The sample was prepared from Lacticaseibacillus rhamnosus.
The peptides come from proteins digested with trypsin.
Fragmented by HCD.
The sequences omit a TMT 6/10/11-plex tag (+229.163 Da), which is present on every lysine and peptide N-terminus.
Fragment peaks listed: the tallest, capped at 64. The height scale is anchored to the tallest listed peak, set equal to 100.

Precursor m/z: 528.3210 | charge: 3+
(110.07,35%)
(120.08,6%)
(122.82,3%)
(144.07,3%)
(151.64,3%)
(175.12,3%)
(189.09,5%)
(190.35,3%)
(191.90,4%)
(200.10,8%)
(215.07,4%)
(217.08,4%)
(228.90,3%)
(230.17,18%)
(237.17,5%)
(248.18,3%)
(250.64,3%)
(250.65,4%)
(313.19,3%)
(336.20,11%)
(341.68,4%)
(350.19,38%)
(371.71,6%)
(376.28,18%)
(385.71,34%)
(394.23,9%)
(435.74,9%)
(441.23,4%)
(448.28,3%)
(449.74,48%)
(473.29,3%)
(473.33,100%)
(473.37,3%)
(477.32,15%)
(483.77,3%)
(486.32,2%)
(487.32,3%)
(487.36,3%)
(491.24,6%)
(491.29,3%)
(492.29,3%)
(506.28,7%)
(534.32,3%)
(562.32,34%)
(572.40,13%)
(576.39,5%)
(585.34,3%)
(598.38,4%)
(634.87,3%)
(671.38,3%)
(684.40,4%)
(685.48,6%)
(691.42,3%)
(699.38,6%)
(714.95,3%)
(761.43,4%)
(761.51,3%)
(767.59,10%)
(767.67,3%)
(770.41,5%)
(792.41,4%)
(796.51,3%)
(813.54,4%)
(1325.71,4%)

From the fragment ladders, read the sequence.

The precursor's neutral mass is 1581.941 Da, given m/z 528.3210 and charge 3+.

y ladder as read from the C-terminus, with water plus a proton (19.018) as the base:
y1 376.28: +357.26 = K(+229.16)
y2 473.33: +97.05 = P
y3 572.40: +99.07 = V
y4 685.48: +113.08 = L/I
y5 813.54: +128.06 = Q
Delta mass, final y ion to intact peptide (MH+): 769.41 = unidentified residues

b series, read from the N-terminus, beginning at a proton (1.007):
b2 448.28: +447.27 = a gap consistent with A + F, after taking off the terminal +229.16
b3 562.32: +114.04 = N
b4 699.38: +137.06 = H
b5 770.41: +71.03 = A

Sequence with mass gaps: {447.27}NHAQLVPK. L stands for leucine or isoleucine, which have the same mass.

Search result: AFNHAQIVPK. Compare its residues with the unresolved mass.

- (tmt)-AF: calculated 447.268, observed 447.27
The peptide's calculated mass is 1581.940 Da.

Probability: 0.99
Annotated peaks: H immonium at 110.07, F immonium at 120.08, int(AQ) at 200.10, whole tag at 230.17, y2++ at 237.17, int(AQI) at 313.19, b4-NH3++ at 341.68, b4++ at 350.19, y1+ at 376.28, b5++ at 385.71, b6-NH3++ at 441.23, b2+ at 448.28, b6++ at 449.74, y2+ at 473.33, b7++ at 506.28, a3+ at 534.32, b3+ at 562.32, y3+ at 572.40, a4+ at 671.38, y4+ at 685.48, b4+ at 699.38, b5+ at 770.41, y5-NH3+ at 796.51, y5+ at 813.54